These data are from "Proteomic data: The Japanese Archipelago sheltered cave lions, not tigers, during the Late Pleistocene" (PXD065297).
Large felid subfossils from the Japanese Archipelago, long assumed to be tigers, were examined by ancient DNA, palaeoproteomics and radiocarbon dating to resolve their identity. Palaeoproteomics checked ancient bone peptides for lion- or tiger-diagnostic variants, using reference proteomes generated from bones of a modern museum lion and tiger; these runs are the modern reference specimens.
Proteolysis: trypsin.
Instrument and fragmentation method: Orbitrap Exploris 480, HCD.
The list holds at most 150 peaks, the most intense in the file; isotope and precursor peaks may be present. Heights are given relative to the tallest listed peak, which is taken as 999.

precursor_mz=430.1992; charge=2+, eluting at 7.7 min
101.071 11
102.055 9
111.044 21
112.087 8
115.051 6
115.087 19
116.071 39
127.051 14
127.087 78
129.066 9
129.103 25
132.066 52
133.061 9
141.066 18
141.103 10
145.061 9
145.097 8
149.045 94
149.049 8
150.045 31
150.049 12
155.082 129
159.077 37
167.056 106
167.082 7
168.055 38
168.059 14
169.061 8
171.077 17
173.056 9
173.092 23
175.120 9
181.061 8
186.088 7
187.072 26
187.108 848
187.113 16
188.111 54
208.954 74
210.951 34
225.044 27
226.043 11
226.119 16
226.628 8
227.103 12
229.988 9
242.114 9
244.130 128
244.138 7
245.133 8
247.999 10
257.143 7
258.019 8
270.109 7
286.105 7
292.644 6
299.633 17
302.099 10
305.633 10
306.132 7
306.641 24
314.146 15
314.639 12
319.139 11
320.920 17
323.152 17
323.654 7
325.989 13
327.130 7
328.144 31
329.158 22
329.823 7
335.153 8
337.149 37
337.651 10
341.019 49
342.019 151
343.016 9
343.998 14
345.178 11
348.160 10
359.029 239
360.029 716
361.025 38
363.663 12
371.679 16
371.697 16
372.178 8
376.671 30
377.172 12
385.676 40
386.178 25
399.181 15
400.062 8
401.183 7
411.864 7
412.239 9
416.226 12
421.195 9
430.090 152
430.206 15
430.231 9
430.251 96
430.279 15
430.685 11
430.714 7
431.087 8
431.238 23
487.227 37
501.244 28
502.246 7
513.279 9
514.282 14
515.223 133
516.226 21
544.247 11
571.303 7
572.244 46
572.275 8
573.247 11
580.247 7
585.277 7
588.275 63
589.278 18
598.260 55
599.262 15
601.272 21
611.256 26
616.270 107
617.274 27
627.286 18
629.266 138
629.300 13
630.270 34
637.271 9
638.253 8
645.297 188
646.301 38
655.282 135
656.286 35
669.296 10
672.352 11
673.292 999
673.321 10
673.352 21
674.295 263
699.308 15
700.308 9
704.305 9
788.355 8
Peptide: GDRGETGPA
Conf.: 98%
Mods: none; Chemical formula: C33H54N12O15; Calculated mass: 858.3832 Da; Error: +0.8 ppm; Share of listed intensity explained: 54%; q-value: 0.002; Precursor neutral mass: 858.384 Da; Specificity: one end was not made by the enzyme; Stretches of unproven order: G1-D2, G4-E5
Explained peaks:
m/z 102.055: Imm-E
m/z 112.087: Imm-R-NH3
m/z 127.087: int GP-CO
m/z 141.066: int TG-H2O
m/z 145.061: a(2)
m/z 155.082: int GP
m/z 159.077: int TG
m/z 169.061: int GE-H2O
m/z 173.056: b(2)
m/z 187.072: int GE
m/z 187.108: y(2)
m/z 188.111: y(2) isotope
m/z 226.119: y(3)-H2O
m/z 244.130: y(3)
m/z 245.133: y(3) isotope
m/z 299.633: b(6)-H2O++
m/z 328.144: b(7)-H2O++
m/z 329.158: b(3)
m/z 337.149: b(7)++
m/z 337.651: b(7)++ isotope
m/z 345.178: y(4)
m/z 376.671: b(8)-H2O++
m/z 377.172: b(8)-H2O++ isotope
m/z 385.676: b(8)++
m/z 386.178: b(8)++ isotope
m/z 421.195: p-H2O++
m/z 487.227: a(5)
m/z 515.223: b(5)
m/z 516.226: b(5) isotope
m/z 588.275: a(6)
m/z 589.278: a(6) isotope
m/z 598.260: b(6)-H2O
m/z 599.262: b(6)-H2O isotope
m/z 616.270: b(6)
m/z 617.274: b(6) isotope
m/z 645.297: a(7)
m/z 646.301: a(7) isotope
m/z 655.282: b(7)-H2O
m/z 656.286: b(7)-H2O isotope
m/z 673.292: b(7)
m/z 674.295: b(7) isotope